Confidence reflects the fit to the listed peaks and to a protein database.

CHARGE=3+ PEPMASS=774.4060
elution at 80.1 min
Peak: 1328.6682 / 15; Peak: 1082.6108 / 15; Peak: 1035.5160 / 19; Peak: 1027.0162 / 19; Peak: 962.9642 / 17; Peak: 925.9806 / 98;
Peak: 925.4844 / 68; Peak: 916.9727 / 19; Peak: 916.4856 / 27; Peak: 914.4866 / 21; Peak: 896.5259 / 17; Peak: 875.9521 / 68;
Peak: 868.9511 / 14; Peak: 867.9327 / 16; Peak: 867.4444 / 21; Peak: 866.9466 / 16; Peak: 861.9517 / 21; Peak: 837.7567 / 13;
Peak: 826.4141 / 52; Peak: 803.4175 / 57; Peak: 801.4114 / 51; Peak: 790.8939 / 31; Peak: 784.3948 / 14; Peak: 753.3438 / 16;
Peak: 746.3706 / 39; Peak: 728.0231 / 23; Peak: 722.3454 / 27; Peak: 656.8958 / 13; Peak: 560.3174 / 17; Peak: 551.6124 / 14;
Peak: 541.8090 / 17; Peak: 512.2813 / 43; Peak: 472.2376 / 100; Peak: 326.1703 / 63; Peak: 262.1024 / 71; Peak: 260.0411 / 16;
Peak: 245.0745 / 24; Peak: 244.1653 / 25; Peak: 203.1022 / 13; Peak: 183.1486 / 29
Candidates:
1. NKHTQHLNELLHDAVVPLDQ | highly likely
Monoisotopic mass: 2320.1924 Da
Error: +1.6 ppm
Intensity explained: 55%
Bonds covered: 6 of 19
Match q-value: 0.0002
Marked peaks: y2 at 262.1024; y4 at 472.2376; b6 at 746.3706; b13^2 at 790.8939; b14^2 at 826.4141; b15^2 at 875.9521; b16^2 at 925.4844; y2-NH3 at 245.0745; b15-H2O^2 at 866.9466; b15-NH3^2 at 867.4444; b16-H2O^2 at 916.4856; b16-NH3^2 at 916.9727; int. PLD at 326.1703; b16^2 M+1 at 925.9806

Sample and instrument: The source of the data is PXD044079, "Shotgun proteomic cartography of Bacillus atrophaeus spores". The sample comes from Bacillus atrophaeus ATCC 9372. The sample: strain: ATCC 9372; material: spores; extract: SDS-PAGE single band, trypsin digest. Enzymatic digestion was performed using trypsin. Mass spectrometer used: Q Exactive HF.